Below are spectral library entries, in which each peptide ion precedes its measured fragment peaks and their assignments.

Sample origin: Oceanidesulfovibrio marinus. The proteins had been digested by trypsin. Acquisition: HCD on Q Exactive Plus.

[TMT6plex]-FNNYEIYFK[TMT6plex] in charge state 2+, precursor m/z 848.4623
110.071 7
120.081 18 imm. F
136.075 15 imm. Y
169.096 4
175.119 10
176.159 14
188.159 6
230.170 100 whole tag
233.128 8
248.179 6
261.123 5
272.686 7
301.661 5
312.171 4
315.257 7
343.253 11
349.243 9 a1
354.176 5
376.275 62 y1
377.238 24 b1
447.312 5
473.328 4
489.358 5
491.280 10 b2
523.343 18 y2
532.365 6
544.364 12
586.340 12
601.386 9
605.324 12 b3
613.302 4
636.391 16
679.431 5
686.406 29 y3
737.348 11
740.389 7 a4
745.440 8
768.390 9 b4
799.489 14 y4
809.420 4
817.385 7
824.449 4
836.414 8
839.454 6 precursor-H2O 2+
839.948 29 precursor-NH3 2+
897.431 24 b5
905.461 4
915.921 6
916.423 9
928.539 9 y5
976.529 4
1010.513 19 b6
1091.597 6 y6
1111.641 6
1173.578 11 b7
1205.635 6 y7
1319.676 6 y8
1320.676 10
1321.659 5
1354.726 3
1466.744 6
1521.762 5
1537.791 12
1538.786 41
Confidence: 99%

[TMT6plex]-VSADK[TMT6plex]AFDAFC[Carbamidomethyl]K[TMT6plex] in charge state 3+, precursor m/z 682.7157
101.071 3
110.072 7
120.081 18 imm. F
136.076 12
155.126 4
170.674 6
170.683 5
170.757 6
170.766 5
170.840 4
173.150 8
175.119 5
175.156 5
176.160 6
227.103 4
230.170 84 whole tag
245.113 5
248.180 10
301.243 16 a1
329.238 22 b1
343.254 4
376.275 37 y1
415.197 6
416.271 6 b2
433.297 3
450.716 7
466.298 6
480.300 11 b5 2+
487.307 6 b3
489.357 4
501.821 5
504.335 4
515.818 14 b6 2+
536.307 16 y2
563.302 6
575.351 6
589.353 15 b7 2+
594.827 5
598.412 4
602.334 39 b4
646.366 8
646.866 100 b8 2+
650.414 4
650.916 67
652.381 4
662.369 5
676.712 12 precursor-H2O 3+
684.374 3
722.904 40 y8 2+
754.412 52 y4
780.418 4 y9 2+
815.936 4 y10 2+
835.932 5 b11 2+
844.944 6
859.451 22 y11 2+
869.440 9 y5
908.988 10
936.002 4
944.506 21
945.006 56
946.509 73
1016.508 5 y6
1087.545 4 y7
1138.606 4
Confidence: 99%